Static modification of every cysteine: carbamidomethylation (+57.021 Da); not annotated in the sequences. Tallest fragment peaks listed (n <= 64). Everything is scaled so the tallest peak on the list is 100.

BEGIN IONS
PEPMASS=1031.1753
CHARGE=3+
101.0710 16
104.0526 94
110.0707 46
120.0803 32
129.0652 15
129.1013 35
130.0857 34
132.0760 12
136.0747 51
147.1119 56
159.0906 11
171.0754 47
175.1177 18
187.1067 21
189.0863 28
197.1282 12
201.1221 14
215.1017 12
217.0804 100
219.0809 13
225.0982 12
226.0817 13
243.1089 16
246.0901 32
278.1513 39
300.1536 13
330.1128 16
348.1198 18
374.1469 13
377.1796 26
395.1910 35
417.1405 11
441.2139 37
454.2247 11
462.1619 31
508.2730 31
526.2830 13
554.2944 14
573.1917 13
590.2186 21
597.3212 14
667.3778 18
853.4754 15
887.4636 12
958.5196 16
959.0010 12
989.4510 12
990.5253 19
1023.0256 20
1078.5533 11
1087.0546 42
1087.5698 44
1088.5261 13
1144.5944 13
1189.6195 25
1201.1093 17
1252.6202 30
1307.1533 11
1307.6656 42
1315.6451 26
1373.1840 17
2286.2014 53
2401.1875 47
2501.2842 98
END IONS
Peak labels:
ion	m/z
imm. Q	101.07
imm. M	104.05
imm. H	110.07
y1-H2O	129.10
y1-NH3	130.09
imm. Y	136.07
y1	147.11
int SV	187.11
a2	189.09
b2	217.08
int HS	225.10
int MN	246.09
y2	278.15
b3-H2O	330.11
b3	348.12
int MNQ	374.15
y3	441.21
b4	462.16
y4	554.29
b5-NH3	573.19
b5	590.22
y5	667.38
y7	853.48
y16(2+)	958.52
y8	990.53
y18-NH3(2+)	1078.55
y18(2+)	1087.05
y10	1189.62
y20(2+)	1201.11
y22-NH3(2+)	1307.15
y19	2286.20
ID: TDMNQTDIEQTIRDQIAQHSVLLYMK
How sure: 99%
Modified residues: none | Theoretical neutral mass: 3090.5114 Da | Explained intensity: 56% | Cleavages seen: 16 of 25 | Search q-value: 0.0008 | Precursor neutral mass: 3090.504 Da

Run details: The protease used was trypsin. Acquired on Q Exactive. Fragment peaks have been charge-reduced to 1+ wherever their charge could be determined.